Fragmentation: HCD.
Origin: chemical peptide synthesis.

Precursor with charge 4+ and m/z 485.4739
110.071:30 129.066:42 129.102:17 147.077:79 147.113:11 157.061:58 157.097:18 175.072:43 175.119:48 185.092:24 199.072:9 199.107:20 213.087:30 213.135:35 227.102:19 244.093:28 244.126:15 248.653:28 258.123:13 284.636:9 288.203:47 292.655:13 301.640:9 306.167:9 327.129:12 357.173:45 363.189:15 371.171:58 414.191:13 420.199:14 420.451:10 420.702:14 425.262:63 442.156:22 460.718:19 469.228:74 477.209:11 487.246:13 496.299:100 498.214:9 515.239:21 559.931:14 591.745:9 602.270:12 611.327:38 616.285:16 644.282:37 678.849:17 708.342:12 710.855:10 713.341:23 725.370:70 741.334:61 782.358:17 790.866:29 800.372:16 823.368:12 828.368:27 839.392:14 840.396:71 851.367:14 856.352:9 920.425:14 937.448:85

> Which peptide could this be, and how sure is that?
SSSPC[+57.0215]RTPEPDNDAHLR
Reliability: confident
Runners-up: none

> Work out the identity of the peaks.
{"110.07": "immonium H", "147.08": "a2", "157.06": "b2-H2O", "157.10": "internal SP-CO", "175.07": "b2", "175.12": "y1", "185.09": "internal SP", "199.11": "internal TP", "213.09": "internal PD", "213.14": "y3++", "227.10": "internal PE", "244.09": "b3-H2O", "248.65": "y4++", "288.20": "y2", "306.17": "y5++", "327.13": "internal PDN", "363.19": "y6++", "414.19": "internal PC[+57.0215]R", "420.20": "y14++++", "420.45": "y14++++ iso1", "420.70": "y7++", "425.26": "y3", "442.16": "internal PDND", "460.72": "y8-NH3++", "469.23": "y8++", "496.30": "y4", "515.24": "internal PC[+57.0215]RT", "559.93": "y14+++", "611.33": "y5", "708.34": "y6-NH3", "710.86": "y12++", "725.37": "y6", "741.33": "internal PC[+57.0215]RTPE", "782.36": "y13-NH3++", "790.87": "y13++", "823.37": "y7-NH3", "839.39": "y14++", "840.40": "y7", "920.43": "y8-NH3", "937.45": "y8"}